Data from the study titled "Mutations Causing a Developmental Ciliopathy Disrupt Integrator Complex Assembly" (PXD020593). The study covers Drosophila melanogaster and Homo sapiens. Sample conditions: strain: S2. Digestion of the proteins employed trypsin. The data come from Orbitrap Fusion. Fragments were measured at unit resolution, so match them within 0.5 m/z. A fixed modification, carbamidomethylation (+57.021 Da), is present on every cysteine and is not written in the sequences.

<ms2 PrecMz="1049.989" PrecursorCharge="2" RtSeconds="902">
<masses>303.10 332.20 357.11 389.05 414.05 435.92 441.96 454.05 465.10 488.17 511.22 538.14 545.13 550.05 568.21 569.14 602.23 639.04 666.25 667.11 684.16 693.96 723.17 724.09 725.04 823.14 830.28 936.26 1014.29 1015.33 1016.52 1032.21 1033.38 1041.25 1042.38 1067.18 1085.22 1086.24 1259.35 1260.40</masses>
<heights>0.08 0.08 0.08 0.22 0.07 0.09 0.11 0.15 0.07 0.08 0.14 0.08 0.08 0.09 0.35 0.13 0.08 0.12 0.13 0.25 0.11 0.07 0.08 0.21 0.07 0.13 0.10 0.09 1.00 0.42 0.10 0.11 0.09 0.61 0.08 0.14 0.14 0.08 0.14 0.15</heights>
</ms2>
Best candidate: QGGGGGGGGVGVGGMPSGGGGGGVGNAK
ID confidence: 90%
Theoretical neutral mass: 2097.9610 Da
Organism: Drosophila melanogaster
Precursor neutral mass: 2097.963 Da
What each peak is: {"y(3)": 332.20, "b(5)": 357.11, "y(4)": 389.05, "b(6)": 414.05, "b(7)-NH3": 454.05, "y(5)": 488.17, "y(6)": 545.13, "y(7)": 602.23, "b(10)-H2O": 666.25, "b(10)-NH3": 667.11, "b(10)": 684.16, "b(11)-H2O": 723.17, "b(11)-NH3": 724.09, "b(11)-NH3 iso1": 725.04, "b(12)-NH3": 823.14, "y(11)": 830.28, "b(14)-H2O": 936.26, "y(13)": 1014.29, "y(13) iso1": 1015.33, "precursor-H2O++": 1041.25, "b(15)": 1085.22, "b(15) iso1": 1086.24, "y(16)": 1259.35}